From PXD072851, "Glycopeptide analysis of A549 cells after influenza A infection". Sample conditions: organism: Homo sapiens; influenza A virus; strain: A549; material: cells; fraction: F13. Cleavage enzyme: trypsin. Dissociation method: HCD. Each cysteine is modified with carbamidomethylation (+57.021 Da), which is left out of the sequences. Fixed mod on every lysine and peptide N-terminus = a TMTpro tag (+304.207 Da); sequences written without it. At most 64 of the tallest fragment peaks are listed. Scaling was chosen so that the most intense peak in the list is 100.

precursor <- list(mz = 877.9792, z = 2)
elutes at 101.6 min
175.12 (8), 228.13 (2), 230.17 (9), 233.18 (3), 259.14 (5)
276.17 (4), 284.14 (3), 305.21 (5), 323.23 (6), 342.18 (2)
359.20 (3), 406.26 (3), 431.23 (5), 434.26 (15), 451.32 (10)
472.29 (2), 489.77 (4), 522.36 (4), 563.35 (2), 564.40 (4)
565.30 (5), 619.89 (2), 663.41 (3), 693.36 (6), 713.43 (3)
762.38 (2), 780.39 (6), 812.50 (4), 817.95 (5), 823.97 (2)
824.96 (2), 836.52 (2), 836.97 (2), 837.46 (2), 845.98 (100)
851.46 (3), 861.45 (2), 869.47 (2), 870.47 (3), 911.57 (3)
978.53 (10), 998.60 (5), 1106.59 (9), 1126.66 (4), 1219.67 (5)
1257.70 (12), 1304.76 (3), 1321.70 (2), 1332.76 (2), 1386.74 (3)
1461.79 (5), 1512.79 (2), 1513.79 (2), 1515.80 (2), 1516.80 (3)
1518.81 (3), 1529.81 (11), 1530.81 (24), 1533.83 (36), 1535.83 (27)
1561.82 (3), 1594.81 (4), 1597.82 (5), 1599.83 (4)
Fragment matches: y1 (175.12), y2-NH3 (259.14), y2 (276.17), whole tag (305.21), y3-CH4SO (359.20), a1 (406.26), b1 (434.26), y4-CH4SO (472.29), b2 (565.30), b3 (693.36), y6-CH4SO (713.43), b4-H2O (762.38), b4 (780.39), y7-CH4SO (812.50), parent-CH4SO++ (845.98), b5-H2O (861.45), parent-NH3++ (869.47), y8-CH4SO (911.57), b6 (978.53), y9-CH4SO (998.60), b7 (1106.59), y10-CH4SO (1126.66), b8 (1219.67), y11-CH4SO (1257.70), a9 (1304.76), y11 (1321.70), b9 (1332.76), b10-H2O (1461.79)
Ranked matches:
1. EMQSVVQLIM[+15.9949]TR | 99%
Elemental formula: C68[13C]7H132N18[15N]2O23S2
Calculated mass: 1753.9391 Da
Precursor error: +2.7 ppm
Cleavages seen: 10 of 11
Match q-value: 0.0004
Source protein: ESF1 homolog (ESF1, Q9H501)
Location: 209-220
Measured neutral mass: 1753.944 Da